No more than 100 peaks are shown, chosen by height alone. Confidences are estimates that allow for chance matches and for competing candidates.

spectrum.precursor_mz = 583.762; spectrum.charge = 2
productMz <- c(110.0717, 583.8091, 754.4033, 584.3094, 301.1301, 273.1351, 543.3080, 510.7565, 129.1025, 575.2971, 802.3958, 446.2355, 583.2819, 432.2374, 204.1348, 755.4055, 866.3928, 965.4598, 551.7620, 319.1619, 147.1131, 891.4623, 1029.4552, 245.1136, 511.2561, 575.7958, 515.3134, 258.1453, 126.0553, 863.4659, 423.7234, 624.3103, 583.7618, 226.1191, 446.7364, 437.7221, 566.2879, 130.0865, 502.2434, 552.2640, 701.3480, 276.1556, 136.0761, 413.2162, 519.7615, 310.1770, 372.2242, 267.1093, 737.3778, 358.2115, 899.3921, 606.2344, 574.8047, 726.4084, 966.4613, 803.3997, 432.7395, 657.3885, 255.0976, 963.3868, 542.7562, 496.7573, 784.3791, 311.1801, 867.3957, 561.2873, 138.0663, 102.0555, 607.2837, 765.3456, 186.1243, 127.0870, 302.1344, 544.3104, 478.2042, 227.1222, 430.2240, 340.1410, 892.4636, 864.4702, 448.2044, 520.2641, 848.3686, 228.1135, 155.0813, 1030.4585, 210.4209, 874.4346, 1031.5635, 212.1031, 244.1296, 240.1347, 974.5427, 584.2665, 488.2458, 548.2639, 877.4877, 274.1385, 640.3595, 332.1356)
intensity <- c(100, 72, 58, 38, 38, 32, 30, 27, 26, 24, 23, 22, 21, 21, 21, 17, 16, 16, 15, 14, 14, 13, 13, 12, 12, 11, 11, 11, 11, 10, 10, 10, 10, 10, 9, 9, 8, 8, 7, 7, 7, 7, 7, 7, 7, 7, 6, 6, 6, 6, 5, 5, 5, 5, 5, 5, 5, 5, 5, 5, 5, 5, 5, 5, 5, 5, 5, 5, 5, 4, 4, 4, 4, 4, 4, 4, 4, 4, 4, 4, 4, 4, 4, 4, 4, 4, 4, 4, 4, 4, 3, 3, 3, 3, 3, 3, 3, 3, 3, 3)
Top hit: HYTGM[+15.9949]LEDGK
ID confidence: secure
Molecular formula: C49H75N13O18S
Share of listed intensity explained: 39%
Bond coverage: 8 of 9
Order taken from the database: G4-M5
Identified fragments:
- E immonium, 102.0555
- H immonium, 110.0717
- y(1)-H2O, 129.1025
- y(1)-NH3, 130.0865
- Y immonium, 136.0761
- y(1), 147.1131
- y(2)-H2O, 186.1243
- y(2), 204.1348
- a(2), 273.1351
- a(2) isotope, 274.1385
- b(2), 301.1301
- b(2) isotope, 302.1344
- y(3), 319.1619
- y(4), 448.2044
- precursor-CH4SO^2, 551.7620
- precursor-CH4SO^2 isotope, 552.2640
- y(5), 561.2873
- precursor^2, 583.7618
- precursor^2 isotope, 584.2665
- b(5), 606.2344
- y(7)-CH4SO, 701.3480
- y(7), 765.3456
- y(8)-CH4SO, 802.3958
- y(8)-CH4SO isotope, 803.3997
- b(7), 848.3686
- y(8), 866.3928
- y(8) isotope, 867.3957
- b(8)-CH4SO, 899.3921
- b(8), 963.3868
- y(9)-CH4SO, 965.4598
- y(9)-CH4SO isotope, 966.4613
- y(9), 1029.4552
- y(9) isotope, 1030.4585

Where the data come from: The sample is from Homo sapiens. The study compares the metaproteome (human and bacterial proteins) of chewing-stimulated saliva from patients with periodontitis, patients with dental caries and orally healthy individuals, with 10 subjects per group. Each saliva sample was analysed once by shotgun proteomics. Sample details: material: stimulated saliva; extract: LysC and trypsin digest; method: nano-LC C18 reversed phase, Q Exactive HF, top12 DDA HCD. The fragmentation method was HCD.